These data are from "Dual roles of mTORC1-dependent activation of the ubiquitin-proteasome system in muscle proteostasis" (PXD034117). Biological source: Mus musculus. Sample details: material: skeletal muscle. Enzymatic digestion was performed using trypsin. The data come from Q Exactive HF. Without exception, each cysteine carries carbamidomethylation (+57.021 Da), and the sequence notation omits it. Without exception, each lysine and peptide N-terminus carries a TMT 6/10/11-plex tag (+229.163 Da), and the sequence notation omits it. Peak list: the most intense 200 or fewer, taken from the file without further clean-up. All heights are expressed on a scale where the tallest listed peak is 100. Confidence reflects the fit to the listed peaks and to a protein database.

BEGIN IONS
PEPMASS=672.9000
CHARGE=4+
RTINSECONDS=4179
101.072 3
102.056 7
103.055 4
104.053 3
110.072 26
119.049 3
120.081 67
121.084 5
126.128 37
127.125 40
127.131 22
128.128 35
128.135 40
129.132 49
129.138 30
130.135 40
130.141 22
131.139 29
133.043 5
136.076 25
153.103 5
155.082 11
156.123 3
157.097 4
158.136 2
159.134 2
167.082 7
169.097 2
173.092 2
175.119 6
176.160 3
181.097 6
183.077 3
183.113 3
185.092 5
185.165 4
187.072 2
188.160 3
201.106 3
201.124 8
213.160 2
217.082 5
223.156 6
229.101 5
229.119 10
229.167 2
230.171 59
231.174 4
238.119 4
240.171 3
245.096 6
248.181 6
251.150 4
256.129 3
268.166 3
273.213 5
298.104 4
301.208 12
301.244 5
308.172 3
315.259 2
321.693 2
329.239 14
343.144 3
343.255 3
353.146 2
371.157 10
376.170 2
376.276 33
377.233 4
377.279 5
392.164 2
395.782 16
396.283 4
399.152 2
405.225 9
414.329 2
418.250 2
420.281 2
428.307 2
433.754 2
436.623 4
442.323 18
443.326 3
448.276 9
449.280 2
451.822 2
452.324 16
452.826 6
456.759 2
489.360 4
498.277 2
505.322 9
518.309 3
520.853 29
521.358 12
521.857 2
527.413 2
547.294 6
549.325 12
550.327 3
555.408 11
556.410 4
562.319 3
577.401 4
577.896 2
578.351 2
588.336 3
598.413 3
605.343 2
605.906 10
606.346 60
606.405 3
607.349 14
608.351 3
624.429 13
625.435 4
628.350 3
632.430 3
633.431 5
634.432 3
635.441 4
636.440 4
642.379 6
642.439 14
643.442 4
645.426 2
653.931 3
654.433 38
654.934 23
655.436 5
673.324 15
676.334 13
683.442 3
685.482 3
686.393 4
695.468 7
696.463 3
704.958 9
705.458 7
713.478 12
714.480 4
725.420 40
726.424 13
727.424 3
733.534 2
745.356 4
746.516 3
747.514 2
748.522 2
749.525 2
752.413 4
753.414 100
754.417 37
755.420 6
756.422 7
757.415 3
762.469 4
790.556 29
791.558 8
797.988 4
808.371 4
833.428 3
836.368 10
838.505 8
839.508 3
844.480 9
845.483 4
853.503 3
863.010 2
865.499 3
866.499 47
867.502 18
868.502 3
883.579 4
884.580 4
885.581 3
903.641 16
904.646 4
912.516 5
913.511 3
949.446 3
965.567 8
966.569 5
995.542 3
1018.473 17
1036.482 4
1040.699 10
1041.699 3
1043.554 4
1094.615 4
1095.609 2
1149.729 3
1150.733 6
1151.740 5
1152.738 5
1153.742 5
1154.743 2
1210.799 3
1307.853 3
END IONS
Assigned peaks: 102.06 E immonium, 110.07 H immonium, 120.08 F immonium, 121.08 F immonium 13C, 126.13 reporter ion, 127.13 reporter ion, 127.13 reporter ion, 128.13 reporter ion, 128.14 reporter ion, 129.13 reporter ion, 129.14 reporter ion, 130.14 reporter ion, 130.14 reporter ion, 131.14 reporter ion, 155.08 int(PG), 185.17 int(IV-CO), 187.07 int(AD), 201.12 int(VE-CO), 213.16 int(IV), 217.08 int(DT), 223.16 int(IH-CO), 229.12 int(VE), 230.17 whole tag, 231.17 whole tag 13C, 238.12 int(TPG-H2O), 251.15 int(IH), 256.13 int(TPG), 268.17 int(PGI), 273.21 a1, 301.21 b1, 308.17 int(GIH), 371.16 int(DTPG), 376.28 y1, 377.28 y1 13C, 395.78 y3++, 396.28 y3++ 13C, 405.23 int(PGIH), 420.28 a2, 436.62 y8+++, 448.28 b2, 449.28 b2 13C, 452.32 y4++, 452.83 y4++ 13C, 518.31 int(PGIHI), 520.85 y5++, 521.36 y5++ 13C, 521.86 y5++ 13C2, 549.33 b3, 550.33 b3 13C, 577.40 y6++, 578.35 a4, 588.34 b4-H2O, 605.91 y7++, 606.35 b4, 606.41 y7++ 13C, 607.35 b4 13C, 608.35 b4 13C2, 654.43 y8++, 654.93 y8++ 13C, 655.44 y8++ 13C2, 704.96 y9++, 705.46 y9++ 13C, 725.42 a5, 726.42 a5 13C, 727.42 a5 13C2, 733.53 y2, 753.41 b5, 754.42 b5 13C, 755.42 b5 13C2, 762.47 y10++, 790.56 y3, 791.56 y3 13C, 797.99 y11++, 838.51 a6, 839.51 a6 13C, 853.50 y12-H2O++, 866.50 b6, 867.50 b6 13C, 868.50 b6 13C2, 903.64 y4, 904.65 y4 13C, 965.57 b7, 966.57 b7 13C, 1040.70 y5, 1041.70 y5 13C, 1094.62 b8, 1095.61 b8 13C, 1210.80 y7, 1307.85 y8
Putative peptide: AFTGFIVEADTPGIHIGKK
Estimated confidence: 0.99
Modified residues: only the fixed ones | Molecular formula: C117[13C]12H205N26[15N]3O32 | Calculated mass: 2687.5619 Da | Precursor mass error: +3.3 ppm | Cleavages seen: 18 of 18 | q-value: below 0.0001 | Protein match: Medium-chain specific acyl-CoA dehydrogenase, mitochondrial (Acadm, P45952) | Precursor neutral mass: 2687.571 Da | Residues whose order the peaks leave open: none